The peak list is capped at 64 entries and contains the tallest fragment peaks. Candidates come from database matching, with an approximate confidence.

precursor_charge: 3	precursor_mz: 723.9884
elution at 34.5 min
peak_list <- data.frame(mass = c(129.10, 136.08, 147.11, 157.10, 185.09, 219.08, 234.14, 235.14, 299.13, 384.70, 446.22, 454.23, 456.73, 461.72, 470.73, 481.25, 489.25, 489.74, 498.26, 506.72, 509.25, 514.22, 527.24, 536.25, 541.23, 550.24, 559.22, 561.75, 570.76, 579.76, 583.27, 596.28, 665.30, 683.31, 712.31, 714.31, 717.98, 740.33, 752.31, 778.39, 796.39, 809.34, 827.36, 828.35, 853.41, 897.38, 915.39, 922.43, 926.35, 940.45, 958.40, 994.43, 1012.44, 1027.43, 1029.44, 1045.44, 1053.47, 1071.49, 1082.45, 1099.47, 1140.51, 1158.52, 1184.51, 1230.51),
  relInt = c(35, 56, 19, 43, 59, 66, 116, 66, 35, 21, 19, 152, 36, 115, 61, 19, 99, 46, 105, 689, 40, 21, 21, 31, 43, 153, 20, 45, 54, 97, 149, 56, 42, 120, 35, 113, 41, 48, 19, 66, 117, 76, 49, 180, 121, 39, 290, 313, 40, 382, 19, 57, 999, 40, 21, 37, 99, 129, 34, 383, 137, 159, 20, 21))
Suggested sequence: IGSNHSSLGSMSPSNMEGYSK
Reliability: 99%
Other possibilities: -
Modifications: none
Error: -1.5 ppm
Explained intensity: 87%
Bonds covered: 15 of 20
Source protein: Coxsackievirus and adenovirus receptor (CXADR, P78310)
Protein's organism: Homo sapiens
Neutral mass: 2168.943 Da
Order not fixed by the main ion series: I1-H5, G18-Y19
Fragment matches:
| m/z | ion |
|---|---|
| 147.11 | y1 |
| 234.14 | y2 |
| 454.23 | y4 |
| 583.27 | y5 |
| 714.31 | y6 |
| 828.35 | y7 |
| 915.39 | y8 |
| 1012.44 | y9 |
| 506.72 | y9^2 |
| 1099.47 | y10 |
| 550.24 | y10^2 |
| 1230.51 | y11 |
| 509.25 | b5 |
| 596.28 | b6 |
| 683.31 | b7 |
| 796.39 | b8 |
| 853.41 | b9 |
| 940.45 | b10 |
| 470.73 | b10^2 |
| 1071.49 | b11 |
| 536.25 | b11^2 |
| 1158.52 | b12 |
| 579.76 | b12^2 |
| 129.10 | y1-H2O |
| 897.38 | y8-H2O |
| 994.43 | y9-H2O |
| 541.23 | y10-H2O^2 |
| 665.30 | b7-H2O |
| 778.39 | b8-H2O |
| 922.43 | b10-H2O |
| 461.72 | b10-H2O^2 |
| 1053.47 | b11-H2O |
| 527.24 | b11-H2O^2 |
| 1140.51 | b12-H2O |
| 570.76 | b12-H2O^2 |
| 481.25 | a5 |
| 717.98 | p-H2O^3 |
| 157.10 | int(SP-CO) |
| 185.09 | int(SP) |
| 219.08 | int(SM) |
| 299.13 | int(PSN) |
| 559.22 | int(PSNME) |
| 136.08 | immonium Y |

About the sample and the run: organism=Homo sapiens. For these spectra the fragmentation method was HCD.